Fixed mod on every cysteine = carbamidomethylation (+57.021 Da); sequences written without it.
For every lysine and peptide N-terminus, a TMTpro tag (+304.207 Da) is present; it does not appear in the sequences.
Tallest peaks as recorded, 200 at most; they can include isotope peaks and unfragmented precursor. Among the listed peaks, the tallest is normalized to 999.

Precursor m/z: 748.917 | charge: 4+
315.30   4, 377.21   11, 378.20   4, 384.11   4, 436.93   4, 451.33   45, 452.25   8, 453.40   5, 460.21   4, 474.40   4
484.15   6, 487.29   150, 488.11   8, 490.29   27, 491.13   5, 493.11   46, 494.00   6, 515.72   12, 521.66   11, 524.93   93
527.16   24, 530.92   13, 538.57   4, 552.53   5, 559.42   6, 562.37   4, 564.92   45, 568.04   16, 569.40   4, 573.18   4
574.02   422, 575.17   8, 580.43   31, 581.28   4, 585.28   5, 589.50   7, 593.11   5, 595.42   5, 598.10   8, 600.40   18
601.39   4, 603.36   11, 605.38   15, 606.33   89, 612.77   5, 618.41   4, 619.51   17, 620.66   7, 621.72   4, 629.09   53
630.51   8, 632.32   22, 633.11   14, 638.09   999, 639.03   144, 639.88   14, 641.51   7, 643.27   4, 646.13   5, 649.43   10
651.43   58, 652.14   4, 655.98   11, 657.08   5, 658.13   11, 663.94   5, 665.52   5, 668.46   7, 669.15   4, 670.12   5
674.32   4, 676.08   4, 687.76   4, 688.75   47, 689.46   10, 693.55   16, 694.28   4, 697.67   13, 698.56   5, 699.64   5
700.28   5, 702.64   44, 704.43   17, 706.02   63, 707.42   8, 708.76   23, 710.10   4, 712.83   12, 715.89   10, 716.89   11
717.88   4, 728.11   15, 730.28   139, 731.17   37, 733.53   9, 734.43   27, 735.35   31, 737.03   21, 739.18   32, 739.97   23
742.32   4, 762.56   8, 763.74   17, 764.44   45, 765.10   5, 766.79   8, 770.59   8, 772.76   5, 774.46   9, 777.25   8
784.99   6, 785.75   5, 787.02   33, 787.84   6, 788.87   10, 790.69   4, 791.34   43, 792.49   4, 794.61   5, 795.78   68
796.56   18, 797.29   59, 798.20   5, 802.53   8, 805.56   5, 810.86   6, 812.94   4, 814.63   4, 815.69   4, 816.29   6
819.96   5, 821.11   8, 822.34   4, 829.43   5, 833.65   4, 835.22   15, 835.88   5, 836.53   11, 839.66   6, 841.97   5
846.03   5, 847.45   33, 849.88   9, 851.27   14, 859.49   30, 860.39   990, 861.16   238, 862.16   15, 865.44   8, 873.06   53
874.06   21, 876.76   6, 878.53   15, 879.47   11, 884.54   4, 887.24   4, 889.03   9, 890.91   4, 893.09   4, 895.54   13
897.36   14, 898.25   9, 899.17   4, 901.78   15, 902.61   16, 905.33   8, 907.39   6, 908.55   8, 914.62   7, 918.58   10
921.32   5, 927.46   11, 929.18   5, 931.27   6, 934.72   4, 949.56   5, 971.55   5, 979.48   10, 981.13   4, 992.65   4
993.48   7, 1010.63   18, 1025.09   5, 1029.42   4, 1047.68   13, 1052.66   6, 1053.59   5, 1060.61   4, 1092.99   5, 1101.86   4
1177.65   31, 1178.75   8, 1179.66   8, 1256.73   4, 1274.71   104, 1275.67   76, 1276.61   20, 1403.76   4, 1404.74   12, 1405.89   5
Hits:
1. LRVEHLPLLTIEPPSDSSVDLSDR, probability 99%
Formula: C125[13C]7H219N33[15N]2O43; Calculated mass: 2991.6202 Da; Matched intensity: 49%; Bonds covered: 5 of 23; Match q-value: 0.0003; Neutral mass: 2991.639 Da
Assignments:
| m/z | ion |
|---|---|
| 490.29 | y4 |
| 791.34 | y7 |
| 1177.65 | y11 |
| 1274.71 | y12 |
| 638.09 | y12(2+) |
| 739.18 | b10(2+) |
| 860.39 | b12(2+) |
| 574.02 | b12(3+) |
| 606.33 | b13(3+) |
| 491.13 | y4+i |
| 792.49 | y7+i |
| 1178.75 | y11+i |
| 1275.67 | y12+i |

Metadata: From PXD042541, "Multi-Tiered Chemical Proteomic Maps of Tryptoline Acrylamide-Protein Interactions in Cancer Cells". The sample was sourced from Homo sapiens. Recorded for this sample: strain: Ramos; material: cells. Digest: trypsin. Note that fragmentation was by CID. Expect fragment mass errors of up to 0.5 m/z.